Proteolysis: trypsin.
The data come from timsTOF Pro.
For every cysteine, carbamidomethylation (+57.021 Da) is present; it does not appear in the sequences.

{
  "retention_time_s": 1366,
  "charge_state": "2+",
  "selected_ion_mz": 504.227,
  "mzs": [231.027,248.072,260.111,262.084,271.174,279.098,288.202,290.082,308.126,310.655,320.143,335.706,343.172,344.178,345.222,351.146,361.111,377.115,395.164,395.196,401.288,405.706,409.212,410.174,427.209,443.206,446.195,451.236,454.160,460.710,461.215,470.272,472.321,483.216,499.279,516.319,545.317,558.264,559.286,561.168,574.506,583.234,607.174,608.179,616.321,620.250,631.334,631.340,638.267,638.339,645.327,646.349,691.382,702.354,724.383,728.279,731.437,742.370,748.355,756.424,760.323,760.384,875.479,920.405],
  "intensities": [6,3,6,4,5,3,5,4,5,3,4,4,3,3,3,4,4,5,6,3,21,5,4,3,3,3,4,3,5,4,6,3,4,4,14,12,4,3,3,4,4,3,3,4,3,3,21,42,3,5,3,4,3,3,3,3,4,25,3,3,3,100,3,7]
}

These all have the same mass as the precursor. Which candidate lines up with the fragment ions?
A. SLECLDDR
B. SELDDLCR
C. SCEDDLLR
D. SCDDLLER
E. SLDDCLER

Pick C, SCEDDLLR. The matched b and y ions number 2 for A, 2 for B, 10 for C, 4 for D and 2 for E.

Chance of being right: 99%
Ions assigned:
- 248.072: b2+
- 262.084: int CE-CO
- 271.174: y2-NH3+
- 288.202: y2+
- 290.082: int CE
- 377.115: b3+
- 401.288: y3+
- 460.710: y7++
- 499.279: y4-NH3+
- 516.319: y4+
- 607.174: b5+
- 631.340: y5+
- 742.370: y6-H2O+
- 760.384: y6+
- 920.405: y7+